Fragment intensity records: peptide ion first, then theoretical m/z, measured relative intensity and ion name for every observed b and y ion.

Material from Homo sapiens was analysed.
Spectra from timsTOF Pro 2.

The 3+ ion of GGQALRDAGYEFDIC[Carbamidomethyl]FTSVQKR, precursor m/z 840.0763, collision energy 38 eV
303.21 : 54 "y2"
309.19 : 46 "y5(2+)"
314.15 : 11 "b4"
359.71 : 73 "y6(2+)"
385.20 : 100 "b8(2+)"
431.27 : 69 "y3"
433.25 : 58 "y7(2+)"
495.24 : 55 "b10(2+)"
513.26 : 73 "y8(2+)"
530.34 : 24 "y4"
559.76 : 89 "b11(2+)"
569.81 : 58 "y9(2+)"
583.33 : 41 "b6"
617.37 : 92 "y5"
627.32 : 23 "y10(2+)"
633.30 : 40 "b12(2+)"
690.81 : 82 "b13(2+)"
698.36 : 67 "b7"
700.85 : 53 "y11(2+)"
718.42 : 26 "y6"
765.37 : 25 "y12(2+)"
769.40 : 24 "b8"
826.42 : 52 "b9"
865.49 : 84 "y7"
951.43 : 23 "b17(2+)"
989.48 : 56 "b10"
1025.52 : 11 "y8"
1046.50 : 11 "y17(2+)"
1118.52 : 62 "b11"
1138.60 : 34 "y9"
1253.63 : 47 "y10"
1265.59 : 43 "b12"
1380.62 : 45 "b13"
1400.70 : 44 "y11"

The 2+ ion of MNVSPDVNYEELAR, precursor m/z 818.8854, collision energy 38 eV
246.09 : 70 "b2"
345.16 : 60 "b3"
359.24 : 75 "y3"
432.19 : 30 "b4"
617.33 : 57 "y5"
644.27 : 14 "b6"
780.39 : 28 "y6"
894.43 : 17 "y7"
993.50 : 12 "y8"
1108.53 : 13 "y9"
1205.58 : 100 "y10"
1292.61 : 60 "y11"

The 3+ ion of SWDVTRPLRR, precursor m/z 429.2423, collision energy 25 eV
271.18 : 7 "y4(2+)"
274.12 : 9 "b2"
389.15 : 8 "b3"
399.76 : 23 "y6(2+)"
449.29 : 22 "y7(2+)"
506.80 : 100 "y8(2+)"
541.36 : 8 "y4"
599.84 : 14 "y9(2+)"

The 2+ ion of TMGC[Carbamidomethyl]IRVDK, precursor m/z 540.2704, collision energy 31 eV
262.14 : 34 "y2"
361.21 : 36 "y3"
450.15 : 16 "b4"
517.31 : 26 "y4"
630.39 : 43 "y5"
719.33 : 100 "b6"
790.42 : 29 "y6"
847.45 : 41 "y7"
933.43 : 25 "b8"
978.49 : 24 "y8"

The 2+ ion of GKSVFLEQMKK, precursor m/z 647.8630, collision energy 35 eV
273.16 : 26 "b3"
275.21 : 42 "y2"
372.22 : 11 "b4"
406.25 : 20 "y3"
534.31 : 16 "y4"
632.38 : 51 "b6"
663.35 : 61 "y5"
776.43 : 100 "y6"
889.48 : 12 "b8"
923.50 : 24 "y7"
1022.57 : 56 "y8"
1109.60 : 94 "y9"
1148.61 : 20 "b10"

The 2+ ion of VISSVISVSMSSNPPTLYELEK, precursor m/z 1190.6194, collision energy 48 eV
486.29 : 21 "b5"
518.28 : 84 "y4"
599.38 : 86 "b6"
681.35 : 90 "y5"
785.48 : 57 "b8"
794.43 : 21 "y6"
872.51 : 38 "b9"
1089.58 : 79 "y9"
1090.58 : 74 "b11"
1203.63 : 100 "y10"
1290.66 : 34 "y11"
1377.69 : 95 "y12"
1595.76 : 52 "y14"
1699.89 : 59 "b17"

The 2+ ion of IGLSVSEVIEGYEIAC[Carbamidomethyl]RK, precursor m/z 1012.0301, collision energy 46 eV
303.21 : 53 "y2"
534.28 : 17 "y4"
647.37 : 88 "y5"
776.41 : 97 "y6"
785.44 : 42 "b8"
939.47 : 39 "y7"
996.49 : 17 "y8"
1125.54 : 17 "y9"
1238.62 : 42 "y10"
1337.69 : 59 "y11"
1553.76 : 100 "y13"